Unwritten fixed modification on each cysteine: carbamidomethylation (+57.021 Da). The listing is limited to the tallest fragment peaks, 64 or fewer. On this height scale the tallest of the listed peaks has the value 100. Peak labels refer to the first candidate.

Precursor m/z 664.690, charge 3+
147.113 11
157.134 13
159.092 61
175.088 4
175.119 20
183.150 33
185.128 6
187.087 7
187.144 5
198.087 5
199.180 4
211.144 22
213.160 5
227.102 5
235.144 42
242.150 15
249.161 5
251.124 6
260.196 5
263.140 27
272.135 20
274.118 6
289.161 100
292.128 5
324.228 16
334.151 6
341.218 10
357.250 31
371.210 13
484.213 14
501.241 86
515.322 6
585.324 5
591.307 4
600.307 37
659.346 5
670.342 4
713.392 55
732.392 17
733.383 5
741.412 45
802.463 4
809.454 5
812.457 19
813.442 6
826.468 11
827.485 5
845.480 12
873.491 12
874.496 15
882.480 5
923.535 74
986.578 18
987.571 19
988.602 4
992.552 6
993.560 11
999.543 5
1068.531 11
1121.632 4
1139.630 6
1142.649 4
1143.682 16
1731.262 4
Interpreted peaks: 289.161: y2, 501.241: y4, 923.535: y8, 159.092: imm. W, 713.392: y6, 235.144: a2, 600.307: y5, 183.150: internal PL-CO, 263.140: b2, 211.144: internal PL, 175.119: y1, 272.135: y2-NH3, 324.228: internal PLL, 484.213: y4-NH3, 826.468: y7, 1068.531: b9, 274.118: internal WS, 251.124: y4++, 213.160: internal LV, 292.128: internal GSF, 809.454: y7-NH3
Hits:
1) VYIGSFWSQPLLVPDNR as its M+1 isotope	90%
Cleavages seen: 8 of 16
Stretches of unproven order: V1-Y2, I3-Q9, P14-D15

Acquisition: Organism(s): Homo sapiens. Experimental condition: material: colon mucosa biopsy (sigmoid); clinical group: healthy control; method: nanoLC C18, Q Exactive Plus, positive DDA, label-free. Proteins were proteolysed with trypsin. Fragmentation type: HCD.